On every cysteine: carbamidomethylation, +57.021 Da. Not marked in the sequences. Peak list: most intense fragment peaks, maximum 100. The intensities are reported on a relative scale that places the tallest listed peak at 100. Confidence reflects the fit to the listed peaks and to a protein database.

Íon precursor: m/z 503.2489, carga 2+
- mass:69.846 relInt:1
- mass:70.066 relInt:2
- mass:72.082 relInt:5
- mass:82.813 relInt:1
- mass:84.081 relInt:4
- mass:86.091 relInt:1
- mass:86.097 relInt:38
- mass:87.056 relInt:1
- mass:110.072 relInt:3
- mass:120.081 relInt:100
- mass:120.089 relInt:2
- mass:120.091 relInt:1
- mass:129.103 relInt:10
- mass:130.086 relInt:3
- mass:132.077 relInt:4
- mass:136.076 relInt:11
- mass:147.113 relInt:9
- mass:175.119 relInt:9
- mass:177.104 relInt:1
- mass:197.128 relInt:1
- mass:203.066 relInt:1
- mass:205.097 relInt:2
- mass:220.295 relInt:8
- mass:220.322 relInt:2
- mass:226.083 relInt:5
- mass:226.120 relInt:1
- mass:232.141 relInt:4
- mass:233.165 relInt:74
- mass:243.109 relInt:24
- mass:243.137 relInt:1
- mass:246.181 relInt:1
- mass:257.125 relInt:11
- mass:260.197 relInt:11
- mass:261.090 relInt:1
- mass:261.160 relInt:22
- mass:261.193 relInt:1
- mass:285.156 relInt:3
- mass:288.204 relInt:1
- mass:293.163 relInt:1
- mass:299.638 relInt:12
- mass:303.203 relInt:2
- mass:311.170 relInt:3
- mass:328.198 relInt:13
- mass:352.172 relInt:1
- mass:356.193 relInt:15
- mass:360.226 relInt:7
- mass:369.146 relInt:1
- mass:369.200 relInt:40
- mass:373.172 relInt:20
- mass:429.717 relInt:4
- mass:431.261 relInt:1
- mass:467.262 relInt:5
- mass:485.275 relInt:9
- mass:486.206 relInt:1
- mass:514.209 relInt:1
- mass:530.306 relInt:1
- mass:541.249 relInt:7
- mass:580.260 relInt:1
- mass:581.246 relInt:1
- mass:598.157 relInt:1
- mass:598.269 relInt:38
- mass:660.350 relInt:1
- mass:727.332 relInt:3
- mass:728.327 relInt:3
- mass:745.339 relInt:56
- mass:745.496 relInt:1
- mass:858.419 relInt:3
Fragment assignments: 86.097: immonium L/I; 110.072: immonium H; 120.081: immonium F; 175.119: y1; 177.104: internal-FG-CO; 205.097: internal-FG; 232.141: y2; 233.165: a2; 261.160: b2; 299.638: y6^2; 352.172: y3-NH3; 369.200: y3; 373.172: y7^2; 429.717: y8^2; 541.249: y5; 580.260: y6-H2O; 581.246: y6-NH3; 598.269: y6; 727.332: y7-H2O; 745.339: y7; 858.419: y8
Suggested sequence: FLFGGDHGR
Confidence: 99%
Calculated mass: 1004.4828 Da | Intensity explained: 69% | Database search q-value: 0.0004 | Source protein: Ryanodine receptor (RyR, Q24498) | Species: Drosophila melanogaster | Observed mass: 1004.483 Da | Residues whose order the peaks leave open: G5-D6

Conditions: Taxonomy: Drosophila melanogaster. Proteins were cut into peptides with trypsin. These are HCD spectra acquired on Q Exactive HF.